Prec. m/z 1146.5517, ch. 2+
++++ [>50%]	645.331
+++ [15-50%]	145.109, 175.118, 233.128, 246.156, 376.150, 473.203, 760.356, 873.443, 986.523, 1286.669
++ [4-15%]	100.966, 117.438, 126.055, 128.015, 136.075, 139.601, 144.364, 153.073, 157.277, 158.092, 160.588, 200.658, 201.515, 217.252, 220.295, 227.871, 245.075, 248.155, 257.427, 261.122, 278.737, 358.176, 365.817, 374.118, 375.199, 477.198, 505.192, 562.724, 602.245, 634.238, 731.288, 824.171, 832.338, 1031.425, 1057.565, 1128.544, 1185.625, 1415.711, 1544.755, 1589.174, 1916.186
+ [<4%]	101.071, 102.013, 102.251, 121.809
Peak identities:
* 101.071 = imm(Q)
* 136.075 = imm(Y)
* 145.109 = whole tag
* 158.092 = y1-NH3
* 175.118 = y1
* 233.128 = internal PY-CO
* 245.075 = internal DE
* 246.156 = y2
* 248.155 = a1
* 261.122 = internal PY
* 358.176 = y3-NH3
* 374.118 = internal DEE
* 375.199 = y3
* 376.150 = internal PYD
* 473.203 = internal PPYD
* 505.192 = internal PYDE
* 602.245 = internal PPYDE
* 634.238 = internal PYDEE
* 645.331 = y6
* 731.288 = internal PPYDEE
* 760.356 = y7
* 873.443 = y8
* 986.523 = y9
* 1057.565 = y10
* 1185.625 = y11
* 1286.669 = y12
* 1415.711 = y13
* 1544.755 = y14
Match: (itraq4)-MPPYDEETQAIIDAAQEAR
Match probability: 99%
Modifications: an iTRAQ 4-plex tag on the N-terminus; Explained intensity: 75%; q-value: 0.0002; Taxon: Mus musculus; Precursor neutral mass: 2291.089 Da; Stretches of unproven order: M1-D5, A14-Q16

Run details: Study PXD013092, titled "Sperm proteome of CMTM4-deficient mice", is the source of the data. Species: Mus musculus. Recorded for this sample: material: sperm; itraq mix: Cmtm4 knockout and wild type. The peptides come from proteins digested with trypsin. The data come from Q Exactive.